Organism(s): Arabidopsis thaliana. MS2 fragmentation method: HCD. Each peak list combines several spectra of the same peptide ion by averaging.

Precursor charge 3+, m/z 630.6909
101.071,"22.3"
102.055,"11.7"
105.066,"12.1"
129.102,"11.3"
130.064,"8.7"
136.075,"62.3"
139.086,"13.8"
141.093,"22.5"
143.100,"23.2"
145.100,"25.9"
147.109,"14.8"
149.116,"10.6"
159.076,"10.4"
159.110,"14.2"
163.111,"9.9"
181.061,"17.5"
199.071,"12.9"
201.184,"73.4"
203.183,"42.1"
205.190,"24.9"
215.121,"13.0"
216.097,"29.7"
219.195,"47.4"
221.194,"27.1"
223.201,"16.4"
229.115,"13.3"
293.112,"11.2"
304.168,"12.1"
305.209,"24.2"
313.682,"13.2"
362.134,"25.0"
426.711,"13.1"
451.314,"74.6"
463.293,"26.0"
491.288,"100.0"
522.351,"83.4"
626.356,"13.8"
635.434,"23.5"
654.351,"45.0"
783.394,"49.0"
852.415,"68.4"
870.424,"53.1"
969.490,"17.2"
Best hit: (+304.21)-WYESVASQLAK(+304.21)
Reliability: 0.99
Calculated mass: 1889.0508 Da; Protein match: Elongation factor 1-beta 2 (At5g19510, Q9SCX3); Position in protein: 57-67
Fragment annotation:
101.07  imm. Q
102.06  imm. E
136.08  imm. Y
159.08  AS internal
216.10  SQ internal
293.11  YE internal
305.21  cleaved tag
451.31  y1
463.29  a1
491.29  b1
522.35  y2
626.36  a2
635.43  y3
654.35  b2
783.39  b3
852.42  b4-H2O
870.42  b4
969.49  b5